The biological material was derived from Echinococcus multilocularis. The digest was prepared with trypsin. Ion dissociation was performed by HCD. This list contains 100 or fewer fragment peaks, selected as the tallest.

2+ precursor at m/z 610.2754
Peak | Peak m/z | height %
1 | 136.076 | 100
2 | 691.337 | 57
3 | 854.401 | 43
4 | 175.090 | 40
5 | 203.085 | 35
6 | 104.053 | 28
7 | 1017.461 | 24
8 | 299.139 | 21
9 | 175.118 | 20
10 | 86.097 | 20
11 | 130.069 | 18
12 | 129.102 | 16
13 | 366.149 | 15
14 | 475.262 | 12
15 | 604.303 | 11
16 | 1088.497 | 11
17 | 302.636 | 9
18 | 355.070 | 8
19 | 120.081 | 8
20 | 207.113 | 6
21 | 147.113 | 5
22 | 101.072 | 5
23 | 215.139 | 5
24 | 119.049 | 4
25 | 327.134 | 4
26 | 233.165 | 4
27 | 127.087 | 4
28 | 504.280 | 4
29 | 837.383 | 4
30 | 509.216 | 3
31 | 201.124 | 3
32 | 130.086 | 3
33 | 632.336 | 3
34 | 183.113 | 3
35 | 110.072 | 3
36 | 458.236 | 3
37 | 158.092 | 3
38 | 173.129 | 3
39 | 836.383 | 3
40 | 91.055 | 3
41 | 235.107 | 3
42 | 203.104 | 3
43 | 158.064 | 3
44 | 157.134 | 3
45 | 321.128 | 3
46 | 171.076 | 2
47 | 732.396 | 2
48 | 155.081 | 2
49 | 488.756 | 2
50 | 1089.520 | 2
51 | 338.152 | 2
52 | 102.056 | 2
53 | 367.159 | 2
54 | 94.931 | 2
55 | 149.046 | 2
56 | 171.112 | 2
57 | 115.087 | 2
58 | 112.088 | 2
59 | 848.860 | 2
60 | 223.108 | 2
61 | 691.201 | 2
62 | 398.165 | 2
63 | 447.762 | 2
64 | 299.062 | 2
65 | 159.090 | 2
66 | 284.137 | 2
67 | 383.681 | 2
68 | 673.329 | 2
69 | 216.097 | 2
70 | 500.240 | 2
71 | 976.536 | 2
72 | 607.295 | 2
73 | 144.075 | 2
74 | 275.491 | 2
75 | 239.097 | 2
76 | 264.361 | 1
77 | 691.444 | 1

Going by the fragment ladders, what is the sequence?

The precursor is at m/z 610.2754, its charge is 2+, and its neutral mass is 1218.536 Da.

y series (read from the C-terminus; start 19.018, water plus a proton):
y1 175.118: +156.100 = R
y? 475.262: +300.144 = an unassigned stretch
y? 604.303: +129.041 = E
y? 691.337: +87.034 = S
y? 854.401: +163.064 = Y
y? 1017.461: +163.060 = Y
y? 1088.497: +71.036 = A
What is left from the last y ion to MH+: 131.05 = M

b ions read from the N-terminal end; the starting point is a proton (1.007):
b2 203.085: +202.078 = a gap that could be A + M, or D + S, or T + T
b3 366.149: +163.064 = Y

So far the sequence reads MAYYSE[gap 300.144]R, with masses in place of the unread parts.

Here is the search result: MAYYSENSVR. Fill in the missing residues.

300.144 = NSV (calculated 300.143)
Total: 1218.534 Da calculated, 1218.536 Da from the precursor.

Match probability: 0.99
Assignments: y1+ 175.12 | y4+ 475.26 | y5+ 604.30 | y6+ 691.34 | y7+ 854.40 | y8+ 1017.46 | y9+ 1088.50 | b2+ 203.09 | b3+ 366.15 | y1-NH3+ 158.09 | y4-NH3+ 458.24 | y6-H2O+ 673.33 | y7-H2O+ 836.38 | a2+ 175.09 | a3+ 338.15 | int. AY-CO 207.11 | int. AY 235.11 | int. YY-CO 299.14 | int. YY 327.13 | imm. E 102.06 | imm. M 104.05 | imm. R-NH3 112.09 | imm. Y 136.08